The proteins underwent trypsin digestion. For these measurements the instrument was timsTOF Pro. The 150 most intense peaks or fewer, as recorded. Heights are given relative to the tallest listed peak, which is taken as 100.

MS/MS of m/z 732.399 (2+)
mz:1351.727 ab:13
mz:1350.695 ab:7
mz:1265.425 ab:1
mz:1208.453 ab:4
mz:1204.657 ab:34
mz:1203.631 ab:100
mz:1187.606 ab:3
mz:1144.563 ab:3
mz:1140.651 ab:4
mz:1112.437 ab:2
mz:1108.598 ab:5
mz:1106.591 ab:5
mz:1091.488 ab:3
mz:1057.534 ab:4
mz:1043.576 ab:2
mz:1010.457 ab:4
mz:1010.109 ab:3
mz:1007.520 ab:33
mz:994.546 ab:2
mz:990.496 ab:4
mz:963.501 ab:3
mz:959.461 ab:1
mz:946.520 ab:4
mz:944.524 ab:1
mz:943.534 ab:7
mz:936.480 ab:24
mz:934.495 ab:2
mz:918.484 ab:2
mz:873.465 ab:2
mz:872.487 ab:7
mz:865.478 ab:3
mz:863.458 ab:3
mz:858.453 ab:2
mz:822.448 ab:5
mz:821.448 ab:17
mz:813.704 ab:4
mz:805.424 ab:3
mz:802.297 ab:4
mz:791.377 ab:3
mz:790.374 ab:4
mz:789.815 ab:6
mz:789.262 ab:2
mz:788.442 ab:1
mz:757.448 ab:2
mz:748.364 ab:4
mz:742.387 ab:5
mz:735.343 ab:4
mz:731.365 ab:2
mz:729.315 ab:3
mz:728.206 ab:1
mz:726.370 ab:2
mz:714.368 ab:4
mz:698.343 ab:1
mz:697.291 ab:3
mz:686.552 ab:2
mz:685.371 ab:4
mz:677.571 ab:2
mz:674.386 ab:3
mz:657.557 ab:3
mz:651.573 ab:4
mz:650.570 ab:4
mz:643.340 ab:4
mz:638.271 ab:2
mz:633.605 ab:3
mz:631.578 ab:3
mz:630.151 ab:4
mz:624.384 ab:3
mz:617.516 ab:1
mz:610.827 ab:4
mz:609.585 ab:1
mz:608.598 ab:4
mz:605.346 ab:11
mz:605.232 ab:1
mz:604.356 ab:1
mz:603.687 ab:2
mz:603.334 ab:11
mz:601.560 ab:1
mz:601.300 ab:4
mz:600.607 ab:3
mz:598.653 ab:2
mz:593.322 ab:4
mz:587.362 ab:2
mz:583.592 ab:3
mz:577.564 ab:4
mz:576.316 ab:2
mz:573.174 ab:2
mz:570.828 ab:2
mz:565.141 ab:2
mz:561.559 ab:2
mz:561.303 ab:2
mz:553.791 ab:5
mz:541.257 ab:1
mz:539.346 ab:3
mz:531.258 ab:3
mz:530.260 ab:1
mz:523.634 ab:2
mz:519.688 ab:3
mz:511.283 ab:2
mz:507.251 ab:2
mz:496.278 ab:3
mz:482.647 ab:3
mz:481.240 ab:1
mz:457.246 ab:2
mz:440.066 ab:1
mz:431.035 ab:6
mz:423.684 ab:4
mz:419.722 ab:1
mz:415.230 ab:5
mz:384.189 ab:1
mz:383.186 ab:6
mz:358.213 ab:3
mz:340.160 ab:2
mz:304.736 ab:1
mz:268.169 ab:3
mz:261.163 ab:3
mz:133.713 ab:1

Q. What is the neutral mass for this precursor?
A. 1462.783 Da, which is the difference m/z − 1.00728 multiplied by 2.

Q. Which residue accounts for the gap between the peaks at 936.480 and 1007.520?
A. With a residue mass of 71.037, alanine (A) matches the gap of 71.040.

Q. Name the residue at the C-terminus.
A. Lysine (K)

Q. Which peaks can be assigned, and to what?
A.
674.386	y6
821.448	y7
936.480	y8
1007.520	y9
1106.591	y10
553.791	y10(2+)
1203.631	y11
1350.695	y12
261.163	b2
358.213	b3
643.340	b6
872.487	y8-CH4SO
918.484	y8-H2O
990.496	y9-NH3
593.322	y11-H2O(2+)
415.230	int. FPVA
457.246	int. PM[Oxidation]IV
530.260	int. PVADF
822.448	y7 isotope

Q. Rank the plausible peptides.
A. {"IFPVADFAPM[Oxidation]IVK": "99%"}

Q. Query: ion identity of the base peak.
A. That peak, m/z 1203.631, is y11: the last 11 residues (PVADFAPMIVK), charge 1+.